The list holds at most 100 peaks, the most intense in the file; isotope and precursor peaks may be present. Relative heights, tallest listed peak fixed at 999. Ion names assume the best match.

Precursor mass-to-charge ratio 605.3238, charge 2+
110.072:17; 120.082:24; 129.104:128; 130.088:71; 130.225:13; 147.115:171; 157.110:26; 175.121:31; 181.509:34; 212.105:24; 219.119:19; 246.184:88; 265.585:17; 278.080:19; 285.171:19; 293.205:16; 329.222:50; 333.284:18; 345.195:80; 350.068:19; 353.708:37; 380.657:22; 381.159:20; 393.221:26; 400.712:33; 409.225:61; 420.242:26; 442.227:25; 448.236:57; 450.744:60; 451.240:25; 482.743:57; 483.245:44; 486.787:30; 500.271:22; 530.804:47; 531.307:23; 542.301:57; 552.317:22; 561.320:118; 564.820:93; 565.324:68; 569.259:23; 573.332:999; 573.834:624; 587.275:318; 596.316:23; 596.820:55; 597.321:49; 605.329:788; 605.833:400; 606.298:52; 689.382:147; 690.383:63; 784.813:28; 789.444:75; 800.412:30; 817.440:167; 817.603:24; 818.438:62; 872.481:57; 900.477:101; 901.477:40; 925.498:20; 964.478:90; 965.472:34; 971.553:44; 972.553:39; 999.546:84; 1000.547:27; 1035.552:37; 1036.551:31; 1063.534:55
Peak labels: 573.33 = prec-CH4SO++, 605.33 = prec++, 573.83 = prec-CH4SO++ isotope, 605.83 = prec++ isotope, 147.12 = y1, 817.44 = b6, 689.38 = b5, 129.10 = y1-H2O, 561.32 = b4, 900.48 = b7-CH4SO, 964.48 = b7, 246.18 = y2, 999.55 = b8-CH4SO, 345.20 = b5++, 789.44 = a6, 130.09 = y1-NH3, 690.38 = b5 isotope, 818.44 = b6 isotope, 409.23 = b6++, 482.74 = b7++, 448.24 = b3, 596.82 = prec-NH3++, 329.22 = y3-CH4SO, 597.32 = prec-NH3++ isotope, 483.25 = b7++ isotope, 901.48 = b7-CH4SO isotope, 400.71 = b6-NH3++, 800.41 = b6-NH3, 1000.55 = b8-CH4SO isotope, 393.22 = y3, 420.24 = a3, 925.50 = y7, 285.17 = b2
First choice: RQYLQQM[+15.9949]VK
Estimated probability: 0.99
Modified residues: oxidation on M7
Monoisotopic mass: 1208.6336 Da
Explained intensity: 75%
Bond coverage: 7 of 8
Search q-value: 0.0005
Taxon: Drosophila melanogaster
Measured neutral mass: 1208.633 Da
Stretches of unproven order: R1-Q2

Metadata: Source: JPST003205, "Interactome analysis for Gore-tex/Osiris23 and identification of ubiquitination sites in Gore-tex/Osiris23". organism=Drosophila melanogaster. Sample conditions: strain: Schneider 2 (S2) cells; material: cultured cells; medium: Sf-900II serum-free medium. Digestion protease: trypsin.